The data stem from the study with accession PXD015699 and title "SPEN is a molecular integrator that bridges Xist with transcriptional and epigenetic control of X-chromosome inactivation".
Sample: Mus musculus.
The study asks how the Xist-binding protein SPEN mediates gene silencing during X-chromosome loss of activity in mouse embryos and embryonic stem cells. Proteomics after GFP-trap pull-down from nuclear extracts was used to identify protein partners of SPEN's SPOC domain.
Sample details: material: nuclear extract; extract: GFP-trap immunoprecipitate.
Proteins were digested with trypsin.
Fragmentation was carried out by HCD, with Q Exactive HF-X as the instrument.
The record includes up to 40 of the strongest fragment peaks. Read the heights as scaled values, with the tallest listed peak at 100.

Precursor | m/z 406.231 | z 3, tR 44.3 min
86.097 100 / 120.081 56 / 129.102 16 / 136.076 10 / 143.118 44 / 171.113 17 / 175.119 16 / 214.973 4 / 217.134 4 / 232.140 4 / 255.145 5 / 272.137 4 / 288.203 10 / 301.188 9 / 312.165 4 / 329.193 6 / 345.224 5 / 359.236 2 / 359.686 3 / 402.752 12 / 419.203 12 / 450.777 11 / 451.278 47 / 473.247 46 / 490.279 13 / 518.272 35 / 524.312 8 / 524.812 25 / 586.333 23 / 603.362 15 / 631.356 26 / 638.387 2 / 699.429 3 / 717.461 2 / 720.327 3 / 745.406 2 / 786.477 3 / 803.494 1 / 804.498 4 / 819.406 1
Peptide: RDFVILGSGPR
Posterior probability: 0.99
Calculated mass: 1215.6724 Da; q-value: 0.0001; Precursor neutral mass: 1215.671 Da
Labelled peaks: 175.12 y1+, 329.19 y3+, 473.25 y5+, 586.33 y6+, 272.14 b2+, 419.20 b3+, 518.27 b4+, 631.36 b5+, 255.15 y2-NH3+, 312.17 y3-NH3+, 490.28 a4+, 603.36 a5+, 143.12 internal LG-CO, 171.11 internal LG, 86.10 imm L/I, 120.08 imm F